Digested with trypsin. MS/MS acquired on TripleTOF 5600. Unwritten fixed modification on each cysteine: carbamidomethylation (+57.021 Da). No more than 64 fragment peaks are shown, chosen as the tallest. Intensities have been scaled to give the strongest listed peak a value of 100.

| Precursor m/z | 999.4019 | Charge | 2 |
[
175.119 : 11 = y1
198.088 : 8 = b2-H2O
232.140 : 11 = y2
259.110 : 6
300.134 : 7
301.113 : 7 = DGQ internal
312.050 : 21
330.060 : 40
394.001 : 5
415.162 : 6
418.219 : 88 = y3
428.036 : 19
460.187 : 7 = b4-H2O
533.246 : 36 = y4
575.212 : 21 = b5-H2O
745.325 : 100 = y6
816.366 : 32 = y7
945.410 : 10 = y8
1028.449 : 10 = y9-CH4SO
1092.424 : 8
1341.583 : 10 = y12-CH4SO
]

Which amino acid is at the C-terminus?
Arginine [R].

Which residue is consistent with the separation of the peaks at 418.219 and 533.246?
The distance between the peaks is 115.027, which fits the residue mass of aspartate (D), 115.027.

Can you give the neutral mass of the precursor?
It is 1996.789 Da, since (m/z − 1.00728) × 2 gives that value.

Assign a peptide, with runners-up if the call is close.
QSFDDGQQM(ox)EAPDDWGR - 99%

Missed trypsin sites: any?
Zero.

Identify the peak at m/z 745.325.
At m/z 745.325 the ion is y6, which denotes the last 6 residues (PDDWGR), charge 1+.